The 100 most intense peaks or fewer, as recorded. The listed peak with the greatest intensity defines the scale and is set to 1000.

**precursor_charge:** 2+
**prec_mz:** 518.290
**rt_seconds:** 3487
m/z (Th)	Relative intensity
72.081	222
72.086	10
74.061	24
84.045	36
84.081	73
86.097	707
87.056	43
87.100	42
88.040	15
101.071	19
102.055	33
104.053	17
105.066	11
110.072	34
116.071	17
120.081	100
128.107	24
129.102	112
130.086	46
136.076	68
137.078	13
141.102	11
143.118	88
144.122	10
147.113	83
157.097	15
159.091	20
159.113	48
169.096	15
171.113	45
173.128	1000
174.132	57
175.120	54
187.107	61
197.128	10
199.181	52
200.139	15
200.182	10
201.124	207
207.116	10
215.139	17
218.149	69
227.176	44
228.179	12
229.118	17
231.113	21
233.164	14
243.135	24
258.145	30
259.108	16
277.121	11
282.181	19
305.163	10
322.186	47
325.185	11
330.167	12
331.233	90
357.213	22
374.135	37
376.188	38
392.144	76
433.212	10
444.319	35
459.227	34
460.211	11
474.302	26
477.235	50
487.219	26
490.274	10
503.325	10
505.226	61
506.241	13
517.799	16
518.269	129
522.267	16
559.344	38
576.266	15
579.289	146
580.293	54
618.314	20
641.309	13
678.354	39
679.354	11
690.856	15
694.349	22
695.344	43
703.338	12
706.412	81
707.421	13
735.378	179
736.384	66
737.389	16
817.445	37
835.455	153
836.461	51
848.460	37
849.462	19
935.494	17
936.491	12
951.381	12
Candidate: SIEFDIIAK
Chance of being right: 99%
PTMs: none; Molecular formula: C48H78N10O15; Theoretical neutral mass: 1034.5648 Da; Intensity explained: 63%; Bonds covered: 7 of 8; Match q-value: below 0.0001
Peak assignments: 173.128 = a2; 86.097 = immonium L/I; 201.124 = b2; 835.455 = y7; 129.102 = y1-H2O; 120.081 = immonium F; 331.233 = y3; 147.113 = y1; 706.412 = y6; 392.144 = int. EFD; 84.081 = immonium K-NH3; 218.149 = y2; 505.226 = int. IEFD; 174.132 = a2 M+1; 199.181 = int. II-CO; 836.461 = y7 M+1; 477.235 = b4; 130.086 = y1-NH3; 227.176 = int. II; 87.100 = immonium L/I M+1; 559.344 = y5; 376.188 = int. FDI; 817.445 = y7-H2O; 374.135 = int. EFD-H2O; 84.045 = immonium E-H2O; 444.319 = y4; 459.227 = b4-H2O; 102.055 = immonium E; 243.135 = int. IE; 215.139 = int. IE-CO; 229.118 = int. DI; 259.108 = int. EF-H2O; 88.040 = immonium D; 200.139 = y2-H2O; 707.421 = y6 M+1; 228.179 = int. II M+1; 330.167 = b3; 277.121 = int. EF; 200.182 = int. II-CO M+1
Looks chimeric with: VSIGVGAEFR (2+, m/z 517.79): 175.120 = y1; 187.107 = b2; 322.186 = y2; 357.213 = b4; 522.267 = y4; 579.289 = y5; 678.354 = y6; 735.378 = y7; 848.460 = y8; 935.494 = y9

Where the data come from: The origin of the sample is Maribacter sp. MAR_2009_72. Protease: trypsin. Measured on Q Exactive HF (HCD).